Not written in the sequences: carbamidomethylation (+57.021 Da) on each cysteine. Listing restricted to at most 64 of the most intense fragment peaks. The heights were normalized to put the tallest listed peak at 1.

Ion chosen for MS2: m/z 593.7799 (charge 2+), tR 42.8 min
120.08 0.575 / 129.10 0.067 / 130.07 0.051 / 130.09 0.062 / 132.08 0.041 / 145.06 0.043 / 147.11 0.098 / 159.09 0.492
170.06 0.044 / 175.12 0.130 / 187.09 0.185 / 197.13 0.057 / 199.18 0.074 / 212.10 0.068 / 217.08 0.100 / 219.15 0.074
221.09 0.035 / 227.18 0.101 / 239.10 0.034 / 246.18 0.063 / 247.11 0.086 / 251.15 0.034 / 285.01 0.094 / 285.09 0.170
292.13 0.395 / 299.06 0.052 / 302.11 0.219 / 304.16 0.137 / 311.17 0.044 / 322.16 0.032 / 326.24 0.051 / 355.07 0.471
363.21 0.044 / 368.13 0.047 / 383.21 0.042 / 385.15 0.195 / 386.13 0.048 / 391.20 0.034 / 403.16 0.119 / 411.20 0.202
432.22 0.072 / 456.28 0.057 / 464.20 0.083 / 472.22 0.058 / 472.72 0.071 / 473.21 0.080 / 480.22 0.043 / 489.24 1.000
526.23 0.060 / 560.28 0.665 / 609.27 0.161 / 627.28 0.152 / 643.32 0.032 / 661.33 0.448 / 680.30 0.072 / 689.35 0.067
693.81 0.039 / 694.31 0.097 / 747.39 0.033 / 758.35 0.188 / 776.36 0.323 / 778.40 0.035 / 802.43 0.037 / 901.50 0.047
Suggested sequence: [-17.0265]-QIWDTAGQER (possible); alternatively [-17.0265]-QLWDTAGQER (possible)
Observed mass: 1185.545 Da
Fragment matches (first sequence):
159.09 → immonium W
175.12 → y1
197.13 → a2
217.08 → internal DT
302.11 → internal WD
304.16 → y2
322.16 → y6-H2O++
383.21 → a3
385.15 → internal WDT-H2O
403.16 → internal WDT
411.20 → b3
432.22 → y3
472.22 → y4-NH3
472.72 → y8-H2O++
473.21 → y8-NH3++
489.24 → y4
526.23 → b4
560.28 → y5
609.27 → b5-H2O
627.28 → b5
643.32 → y6-H2O
661.33 → y6
680.30 → b6-H2O
758.35 → y7-H2O
776.36 → y7

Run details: The sample was taken from Homo sapiens. Precursor fragmentation: HCD.